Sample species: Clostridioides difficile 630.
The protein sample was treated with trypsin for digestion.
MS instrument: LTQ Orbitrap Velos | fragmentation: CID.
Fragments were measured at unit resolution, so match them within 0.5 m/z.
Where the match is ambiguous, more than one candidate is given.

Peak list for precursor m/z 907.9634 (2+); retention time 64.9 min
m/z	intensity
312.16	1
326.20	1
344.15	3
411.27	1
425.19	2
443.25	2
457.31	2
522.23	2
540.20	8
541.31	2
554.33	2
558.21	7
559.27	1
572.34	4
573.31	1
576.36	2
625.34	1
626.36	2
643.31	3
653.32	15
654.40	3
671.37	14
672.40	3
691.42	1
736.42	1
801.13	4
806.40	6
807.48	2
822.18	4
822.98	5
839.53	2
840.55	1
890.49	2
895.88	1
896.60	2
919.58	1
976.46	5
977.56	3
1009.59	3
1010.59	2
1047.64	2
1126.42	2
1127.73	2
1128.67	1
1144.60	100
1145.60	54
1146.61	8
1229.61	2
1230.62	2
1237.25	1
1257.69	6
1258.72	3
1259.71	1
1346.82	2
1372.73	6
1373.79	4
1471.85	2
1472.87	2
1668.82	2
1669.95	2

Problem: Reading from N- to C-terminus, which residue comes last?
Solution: Lysine, i.e. K.

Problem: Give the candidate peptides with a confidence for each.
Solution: TIEVDIPAGIDDGQMIK
Confidence: almost certain, 99%

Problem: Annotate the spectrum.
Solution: 344.15 = b3, 540.20 = b5-18, 541.31 = b5-18 13C, 558.21 = b5, 576.36 = y5, 643.31 = a6, 653.32 = b6-18, 671.37 = b6, 672.40 = b6 13C, 801.13 = y15^2+, 806.40 = y7, 807.48 = y7 13C, 976.46 = y9, 977.56 = y9 13C, 1009.59 = b10, 1010.59 = b10 13C, 1047.64 = y10, 1144.60 = y11, 1145.60 = y11 13C, 1257.69 = y12, 1258.72 = y12 13C, 1372.73 = y13, 1373.79 = y13 13C, 1471.85 = y14, 1472.87 = y14 13C, 1668.82 = b16, 1669.95 = b16 13C